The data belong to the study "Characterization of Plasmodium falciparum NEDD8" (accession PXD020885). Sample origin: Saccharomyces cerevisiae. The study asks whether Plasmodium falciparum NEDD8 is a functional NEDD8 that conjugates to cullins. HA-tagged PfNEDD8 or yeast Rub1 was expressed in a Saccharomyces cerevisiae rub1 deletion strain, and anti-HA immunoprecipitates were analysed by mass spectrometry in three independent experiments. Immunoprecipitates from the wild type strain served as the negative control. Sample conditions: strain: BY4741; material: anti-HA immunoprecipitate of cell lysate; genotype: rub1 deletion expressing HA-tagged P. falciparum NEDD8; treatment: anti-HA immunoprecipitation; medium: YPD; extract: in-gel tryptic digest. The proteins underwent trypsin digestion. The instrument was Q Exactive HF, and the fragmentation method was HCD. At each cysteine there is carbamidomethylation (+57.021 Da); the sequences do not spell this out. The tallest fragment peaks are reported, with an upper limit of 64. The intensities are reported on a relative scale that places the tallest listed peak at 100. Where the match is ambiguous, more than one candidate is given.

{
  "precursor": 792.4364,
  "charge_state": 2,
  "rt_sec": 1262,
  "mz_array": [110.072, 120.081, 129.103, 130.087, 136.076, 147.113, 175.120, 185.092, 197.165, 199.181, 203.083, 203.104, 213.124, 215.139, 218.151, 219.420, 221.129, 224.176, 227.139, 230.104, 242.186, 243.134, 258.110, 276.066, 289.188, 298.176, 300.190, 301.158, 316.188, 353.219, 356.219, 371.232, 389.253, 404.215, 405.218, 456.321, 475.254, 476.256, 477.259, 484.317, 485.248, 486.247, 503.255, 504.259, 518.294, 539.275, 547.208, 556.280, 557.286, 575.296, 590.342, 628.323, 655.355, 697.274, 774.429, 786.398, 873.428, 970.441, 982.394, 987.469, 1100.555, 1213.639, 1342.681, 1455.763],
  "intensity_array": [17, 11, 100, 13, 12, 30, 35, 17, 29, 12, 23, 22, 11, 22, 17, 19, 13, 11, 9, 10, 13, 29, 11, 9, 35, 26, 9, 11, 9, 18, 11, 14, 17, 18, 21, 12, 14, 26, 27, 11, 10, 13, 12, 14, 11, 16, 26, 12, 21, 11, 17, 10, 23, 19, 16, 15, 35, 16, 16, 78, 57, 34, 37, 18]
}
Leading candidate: KLELINSMHETIR - 99%
Modifications: none | Calculated mass: 1582.8501 Da | Precursor error: +5.1 ppm | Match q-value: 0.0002 | Source protein: Coatomer subunit alpha (COP1, P53622) | Residues: 521-533 | Organism: Saccharomyces cerevisiae
Fragment matches: y1 (175.12), y3 (389.25), y4 (518.29), y5 (655.36), y6 (786.40), y7 (873.43), y8 (987.47), y9 (1100.56), y10 (1213.64), y11 (1342.68), y12 (1455.76), b2 (242.19), b3 (371.23), b4 (484.32), y8-NH3 (970.44), b2-H2O (224.18), b3-H2O (353.22), a4 (456.32), internal-LEL (356.22), immonium H (110.07)